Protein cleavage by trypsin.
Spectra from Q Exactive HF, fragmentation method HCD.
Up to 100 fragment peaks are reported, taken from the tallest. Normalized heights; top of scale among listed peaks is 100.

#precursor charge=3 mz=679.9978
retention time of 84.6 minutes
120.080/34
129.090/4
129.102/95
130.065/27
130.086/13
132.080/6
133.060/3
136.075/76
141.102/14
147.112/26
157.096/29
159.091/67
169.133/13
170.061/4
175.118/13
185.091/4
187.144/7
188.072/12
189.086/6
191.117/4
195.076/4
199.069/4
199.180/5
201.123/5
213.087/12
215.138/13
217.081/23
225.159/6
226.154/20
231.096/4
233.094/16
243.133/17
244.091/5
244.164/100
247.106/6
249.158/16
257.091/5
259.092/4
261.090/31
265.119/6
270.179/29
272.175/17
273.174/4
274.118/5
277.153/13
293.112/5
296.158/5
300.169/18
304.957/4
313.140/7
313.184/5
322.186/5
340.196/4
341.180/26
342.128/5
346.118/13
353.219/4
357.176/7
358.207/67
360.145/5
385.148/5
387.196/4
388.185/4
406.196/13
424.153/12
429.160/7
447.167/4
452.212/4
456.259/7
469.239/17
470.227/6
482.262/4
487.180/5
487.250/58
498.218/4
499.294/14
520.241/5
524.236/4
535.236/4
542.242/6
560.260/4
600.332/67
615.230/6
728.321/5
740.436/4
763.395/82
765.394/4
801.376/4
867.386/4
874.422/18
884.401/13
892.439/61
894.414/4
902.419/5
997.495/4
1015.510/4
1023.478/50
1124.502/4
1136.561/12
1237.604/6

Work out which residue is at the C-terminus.
Lysine (K).

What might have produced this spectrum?
GVIWSEETLMEYLENPK
Estimated confidence: high

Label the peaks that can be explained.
{"147.112": "y1", "244.164": "y2", "358.207": "y3", "487.250": "y4", "600.332": "y5", "763.395": "y6", "892.439": "y7", "1023.478": "y8", "1136.561": "y9", "1237.604": "y10", "157.096": "b2", "270.179": "b3", "456.259": "b4", "801.376": "b7", "902.419": "b8", "1015.510": "b9", "130.086": "y1-NH3", "226.154": "y2-H2O", "340.196": "y3-H2O", "341.180": "y3-NH3", "469.239": "y4-H2O", "470.227": "y4-NH3", "874.422": "y7-H2O", "997.495": "b9-H2O", "129.102": "a2", "187.144": "int TL-CO", "189.086": "int SE-CO", "199.069": "int SE-H2O", "213.087": "int ET-H2O", "215.138": "int TL", "217.081": "int SE", "231.096": "int ET", "233.094": "int ME-CO", "243.133": "int LE", "244.091": "int EN", "249.158": "int YL-CO", "259.092": "int EE", "261.090": "int ME", "265.119": "int EY-CO", "272.175": "int IW-CO", "274.118": "int WS", "277.153": "int YL", "293.112": "int EY", "300.169": "int IW", "357.176": "int LEN", "388.185": "int EYL-H2O", "406.196": "int EYL", "424.153": "int MEY", "520.241": "int YLEN", "535.236": "int EYLE", "136.075": "Imm-Y", "159.091": "Imm-W"}